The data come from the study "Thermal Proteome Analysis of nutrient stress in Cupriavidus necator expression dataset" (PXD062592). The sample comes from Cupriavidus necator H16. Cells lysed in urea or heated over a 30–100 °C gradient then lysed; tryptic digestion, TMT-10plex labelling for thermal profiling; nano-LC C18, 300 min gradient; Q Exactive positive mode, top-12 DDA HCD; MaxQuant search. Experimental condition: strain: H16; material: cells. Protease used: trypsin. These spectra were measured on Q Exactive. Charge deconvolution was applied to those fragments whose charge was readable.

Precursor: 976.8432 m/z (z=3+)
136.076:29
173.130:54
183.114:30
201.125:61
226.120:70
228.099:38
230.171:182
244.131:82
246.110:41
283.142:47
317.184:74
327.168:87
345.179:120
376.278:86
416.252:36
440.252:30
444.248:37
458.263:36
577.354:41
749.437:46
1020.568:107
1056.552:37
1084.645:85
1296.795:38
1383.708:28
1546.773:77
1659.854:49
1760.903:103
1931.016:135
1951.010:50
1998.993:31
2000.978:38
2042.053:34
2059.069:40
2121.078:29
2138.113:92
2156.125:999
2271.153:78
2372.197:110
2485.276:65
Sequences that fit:
1) VTSGVLTDPQGLTLYTFDRDTAGSGK(tmt) (0.99)
Elemental formula: C125[13C]4H207N32[15N]O44
Theoretical neutral mass: 2927.5079 Da
Mass error: -0.1 ppm
Explained intensity: 89%
Backbone bonds with an ion: 16 of 25
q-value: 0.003
Measured neutral mass: 2927.508 Da
Marked peaks: 136.076 -> Imm-Y, 173.130 -> a2, 183.114 -> b2-H2O, 201.125 -> b2, 226.120 -> internal PQ, 228.099 -> internal TSG-H2O, 230.171 -> intact tag, 244.131 -> internal SGV, 246.110 -> internal TSG, 283.142 -> internal PQG, 317.184 -> a4, 327.168 -> b4-H2O, 345.179 -> b4, 376.278 -> y1, 416.252 -> a5, 444.248 -> b5, 577.354 -> y4, 749.437 -> y6, 1020.568 -> y8, 1383.708 -> y11, 1546.773 -> y12, 1659.854 -> y13, 1760.903 -> y14, 1931.016 -> y16, 2042.053 -> y17-NH3, 2059.069 -> y17, 2138.113 -> y18-H2O, 2156.125 -> y18, 2271.153 -> y19, 2372.197 -> y20, 2485.276 -> y21